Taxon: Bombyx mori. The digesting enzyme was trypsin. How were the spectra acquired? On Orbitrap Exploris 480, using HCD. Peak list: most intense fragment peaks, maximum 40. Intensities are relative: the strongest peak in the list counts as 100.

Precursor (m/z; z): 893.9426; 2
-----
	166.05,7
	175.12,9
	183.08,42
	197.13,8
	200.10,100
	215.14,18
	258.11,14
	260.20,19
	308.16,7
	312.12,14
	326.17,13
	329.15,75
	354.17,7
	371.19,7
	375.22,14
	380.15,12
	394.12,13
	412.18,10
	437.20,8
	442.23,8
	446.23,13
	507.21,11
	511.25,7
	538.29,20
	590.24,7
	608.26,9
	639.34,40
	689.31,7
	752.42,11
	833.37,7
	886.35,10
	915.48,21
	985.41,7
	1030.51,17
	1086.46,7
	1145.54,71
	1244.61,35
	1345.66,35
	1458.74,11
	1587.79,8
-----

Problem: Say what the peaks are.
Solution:
- b2-NH3, 183.08
- internal-LT-H2O, 197.13
- b2, 200.10
- internal-LT, 215.14
- internal-QE, 258.11
- y2, 260.20
- b3-NH3, 312.12
- b3, 329.15
- internal-QEL, 371.19
- y3, 375.22
- internal-TYD, 380.15
- internal-N[Deamidated]DY, 394.12
- b4, 442.23
- y4, 538.29
- y5, 639.34
- y6, 752.42
- y7, 915.48
- y8, 1030.51
- y9, 1145.54
- y10, 1244.61
- y11, 1345.66
- y12, 1458.74
- y13, 1587.79

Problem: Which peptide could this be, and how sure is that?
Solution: AQELTVN[Deamidated]DYITYDIK
Match confidence: 0.99
Close rivals: none